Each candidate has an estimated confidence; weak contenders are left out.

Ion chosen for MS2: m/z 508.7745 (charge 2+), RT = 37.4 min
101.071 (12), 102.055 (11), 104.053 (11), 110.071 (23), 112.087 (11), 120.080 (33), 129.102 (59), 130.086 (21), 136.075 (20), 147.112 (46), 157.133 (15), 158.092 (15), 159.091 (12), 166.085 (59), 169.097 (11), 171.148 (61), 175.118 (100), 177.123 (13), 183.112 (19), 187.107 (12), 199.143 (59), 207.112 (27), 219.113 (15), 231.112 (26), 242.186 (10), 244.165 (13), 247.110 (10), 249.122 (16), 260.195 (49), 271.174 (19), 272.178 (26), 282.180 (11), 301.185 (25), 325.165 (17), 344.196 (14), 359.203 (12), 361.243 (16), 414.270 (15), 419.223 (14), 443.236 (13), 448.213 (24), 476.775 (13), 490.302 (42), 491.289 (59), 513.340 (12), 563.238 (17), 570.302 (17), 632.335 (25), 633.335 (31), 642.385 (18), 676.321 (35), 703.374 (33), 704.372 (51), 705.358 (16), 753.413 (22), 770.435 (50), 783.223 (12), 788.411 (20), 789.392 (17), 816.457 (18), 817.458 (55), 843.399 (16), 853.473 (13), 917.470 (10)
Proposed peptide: VM(ox)QEVLGPK
ID confidence: very strong, 99%
Next best: -
Calculated monoisotopic mass: 1015.5372 Da; Precursor mass error: -2.7 ppm; Explained intensity: 25%; Backbone bonds with an ion: 8 of 8; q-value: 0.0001; Protein match: Acyl protein synthase/acyl-CoA reductase RfbN (VC_0251, Q9KV99); Residues: 123-131; Taxon: Vibrio cholerae; Observed mass: 1015.534 Da; Residues the ladder does not order: none
Peaks accounted for: 101.071 is imm(Q), 102.055 is imm(E), 104.053 is imm(M), 129.102 is y_1-H2O+, 130.086 is y_1-NH3+, 147.112 is y_1+, 183.112 is b_2-CH4SO+, 219.113 is a_2+, 244.165 is y_2+, 247.110 is b_2+, 301.185 is y_3+, 414.270 is y_4+, 476.775 is precursor-CH4SO++, 513.340 is y_5+, 642.385 is y_6+, 753.413 is y_7-NH3+, 770.435 is y_7+, 853.473 is y_8-CH4SO+, 917.470 is y_8+

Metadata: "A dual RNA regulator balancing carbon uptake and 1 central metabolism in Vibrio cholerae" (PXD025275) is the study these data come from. Sample: Vibrio cholerae O1 biovar El Tor str. N16961. Sample details: material: cell lysate immunoprecipitate; genotype: wild type with SPA-tagged vcdP over-expression plasmid; treatment: anti-FLAG pull-down; medium: LB; time: mid-log phase. Digestion protease: trypsin. The fragmentation method was HCD, and the measurements were made on Q Exactive Plus.